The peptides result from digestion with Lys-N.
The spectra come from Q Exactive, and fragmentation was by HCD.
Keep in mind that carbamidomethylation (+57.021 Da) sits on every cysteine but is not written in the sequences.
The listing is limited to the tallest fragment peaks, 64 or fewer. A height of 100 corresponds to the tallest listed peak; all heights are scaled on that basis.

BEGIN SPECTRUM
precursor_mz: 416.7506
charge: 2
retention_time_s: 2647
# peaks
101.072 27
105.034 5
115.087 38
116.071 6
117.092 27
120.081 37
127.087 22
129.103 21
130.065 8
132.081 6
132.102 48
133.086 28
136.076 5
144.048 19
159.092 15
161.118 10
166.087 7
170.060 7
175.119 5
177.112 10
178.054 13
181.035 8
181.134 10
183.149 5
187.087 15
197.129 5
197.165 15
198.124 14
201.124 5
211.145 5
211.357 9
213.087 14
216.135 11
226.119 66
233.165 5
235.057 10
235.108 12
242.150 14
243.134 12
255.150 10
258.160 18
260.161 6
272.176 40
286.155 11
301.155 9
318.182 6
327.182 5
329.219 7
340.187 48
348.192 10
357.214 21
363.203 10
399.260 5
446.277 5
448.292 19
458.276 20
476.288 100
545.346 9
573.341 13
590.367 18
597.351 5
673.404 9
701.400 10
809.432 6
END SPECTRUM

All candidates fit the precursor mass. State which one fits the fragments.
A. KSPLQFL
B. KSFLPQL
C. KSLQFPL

Option B: KSFLPQL. Ion matches (b and y): 3 for A, 8 for B and 4 for C.

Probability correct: 99%
Annotation: 132.102 [y1 +L], 260.161 [y2 +Q], 357.214 [y3 +P], 216.135 [b2 +KS], 363.203 [b3 +F], 476.288 [b4 +L], 573.341 [b5 +P], 701.400 [b6 +Q], 242.150 [y2-H2O], 243.134 [y2-NH3], 340.187 [y3-NH3], 198.124 [b2-H2O], 458.276 [b4-H2O], 448.292 [a4], 545.346 [a5], 673.404 [a6], 348.192 [internal-SFL], 101.072 [imm Q], 120.081 [imm F]